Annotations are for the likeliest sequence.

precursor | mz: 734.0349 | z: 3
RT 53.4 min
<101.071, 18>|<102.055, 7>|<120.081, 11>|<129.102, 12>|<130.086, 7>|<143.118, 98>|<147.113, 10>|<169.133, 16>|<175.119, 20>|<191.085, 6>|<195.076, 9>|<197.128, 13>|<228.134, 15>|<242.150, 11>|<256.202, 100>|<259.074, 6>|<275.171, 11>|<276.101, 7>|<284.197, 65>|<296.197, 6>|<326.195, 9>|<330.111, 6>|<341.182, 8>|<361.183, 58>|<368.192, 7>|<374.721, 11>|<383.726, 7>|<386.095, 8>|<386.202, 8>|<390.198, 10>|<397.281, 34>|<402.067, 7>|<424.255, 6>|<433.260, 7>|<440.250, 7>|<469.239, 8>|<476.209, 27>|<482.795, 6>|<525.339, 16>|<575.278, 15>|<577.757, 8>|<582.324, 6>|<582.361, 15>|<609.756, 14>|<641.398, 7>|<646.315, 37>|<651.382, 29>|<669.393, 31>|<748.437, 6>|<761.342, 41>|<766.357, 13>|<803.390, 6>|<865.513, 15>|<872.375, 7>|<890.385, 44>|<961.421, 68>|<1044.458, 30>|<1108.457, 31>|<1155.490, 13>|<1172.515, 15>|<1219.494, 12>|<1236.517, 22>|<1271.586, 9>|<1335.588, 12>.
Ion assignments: 256.202 -> a2 | 143.118 -> a1 | 961.421 -> y9 | 284.197 -> b2 | 361.183 -> y3 | 890.385 -> y8 | 761.342 -> y7 | 646.315 -> y6 | 397.281 -> b3 | 1108.457 -> y10 | 669.393 -> b6 | 1044.458 -> y10-CH4SO | 651.382 -> b6-H2O | 476.209 -> y4 | 1236.517 -> y11 | 175.119 -> y1 | 101.071 -> immonium Q | 169.133 -> int(PV-CO) | 525.339 -> b4 | 575.278 -> y5 | 865.513 -> b8 | 1172.515 -> y11-CH4SO | 228.134 -> int(VQ) | 582.361 -> b5 | 609.756 -> y11-H2O 2+ | 766.357 -> y14 2+ | 197.128 -> int(PV) | 1335.588 -> y12 | 1219.494 -> y11-NH3 | 242.150 -> int(LQ) | 1271.586 -> y12-CH4SO | 341.182 -> int(GSPV) | 386.202 -> int(LQGS) | 641.398 -> a6 | 872.375 -> y8-H2O | 276.101 -> int(QM(ox)) | 102.055 -> immonium E | 424.255 -> int(PVVQ) | 296.197 -> int(PVV) | 748.437 -> b7-H2O
Shortlist:
1) (cam)-IILQGSPVVQM(ox)AEDAVDGER (toss-up, 60%)
2) something unlisted (toss-up, 40%)
Observed mass: 2199.083 Da

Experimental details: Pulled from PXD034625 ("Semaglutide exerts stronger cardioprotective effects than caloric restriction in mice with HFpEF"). Sample: Mus musculus. Recorded for this sample: material: blood plasma. Protease: trypsin. Method used for fragmentation: HCD.